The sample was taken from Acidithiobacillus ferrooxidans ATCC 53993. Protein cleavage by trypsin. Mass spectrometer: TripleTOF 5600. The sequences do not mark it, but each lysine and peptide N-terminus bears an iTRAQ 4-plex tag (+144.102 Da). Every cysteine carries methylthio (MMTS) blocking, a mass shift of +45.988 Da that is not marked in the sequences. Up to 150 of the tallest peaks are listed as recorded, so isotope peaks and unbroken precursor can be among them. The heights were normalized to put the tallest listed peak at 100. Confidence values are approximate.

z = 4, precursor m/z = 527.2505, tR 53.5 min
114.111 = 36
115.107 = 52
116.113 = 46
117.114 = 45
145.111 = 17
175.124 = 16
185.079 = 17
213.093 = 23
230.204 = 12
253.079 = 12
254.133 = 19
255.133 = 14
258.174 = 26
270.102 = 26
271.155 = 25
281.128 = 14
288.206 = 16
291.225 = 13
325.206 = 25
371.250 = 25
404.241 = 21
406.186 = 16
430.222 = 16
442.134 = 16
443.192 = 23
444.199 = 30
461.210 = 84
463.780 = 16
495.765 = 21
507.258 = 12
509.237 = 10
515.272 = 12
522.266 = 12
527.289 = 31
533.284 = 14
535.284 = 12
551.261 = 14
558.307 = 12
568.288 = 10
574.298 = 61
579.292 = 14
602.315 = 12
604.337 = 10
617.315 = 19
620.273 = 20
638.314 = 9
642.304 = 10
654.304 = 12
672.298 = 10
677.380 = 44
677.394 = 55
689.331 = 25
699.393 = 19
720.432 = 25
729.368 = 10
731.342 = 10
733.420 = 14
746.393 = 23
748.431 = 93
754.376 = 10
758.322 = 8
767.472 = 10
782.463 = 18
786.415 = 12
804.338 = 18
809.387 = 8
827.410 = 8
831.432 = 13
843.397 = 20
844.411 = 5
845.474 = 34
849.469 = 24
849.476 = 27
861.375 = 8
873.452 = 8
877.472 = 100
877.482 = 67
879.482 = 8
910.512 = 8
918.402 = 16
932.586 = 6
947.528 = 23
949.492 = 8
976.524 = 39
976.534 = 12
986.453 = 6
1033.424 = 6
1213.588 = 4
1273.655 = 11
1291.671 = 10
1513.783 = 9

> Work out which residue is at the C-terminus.
Aspartate [D].

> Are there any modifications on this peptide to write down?
No, none to report.

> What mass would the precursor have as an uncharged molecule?
Evaluating 4 × (m/z − 1.00728) gives 2104.973 Da.

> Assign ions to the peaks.
y4+ (461.210), y5+ (574.298), y6+ (689.331), y8+ (861.375), y9+ (918.402), y10+ (1033.424), b3+ (677.394), b4+ (748.431), b5+ (877.472), b6+ (976.534), y6-NH3+ (672.298), a4+ (720.432), a5+ (849.476), cleaved tag (145.111), tag reporter (114.111), tag reporter (115.107), tag reporter (116.113), tag reporter (117.114)

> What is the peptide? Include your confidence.
MKEAEVPDGGDDLNRGD (very high, 99%)

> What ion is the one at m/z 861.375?
The peak at m/z 861.375 is assigned to y8+, which represents the last 8 residues (GDDLNRGD), charge 1+.

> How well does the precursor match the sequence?
Theoretical m/z 527.2557; mass error -10.0 ppm.

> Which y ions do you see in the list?
y4, y5, y6, y8, y9 and y10.

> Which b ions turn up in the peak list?
b3, b4, b5 and b6.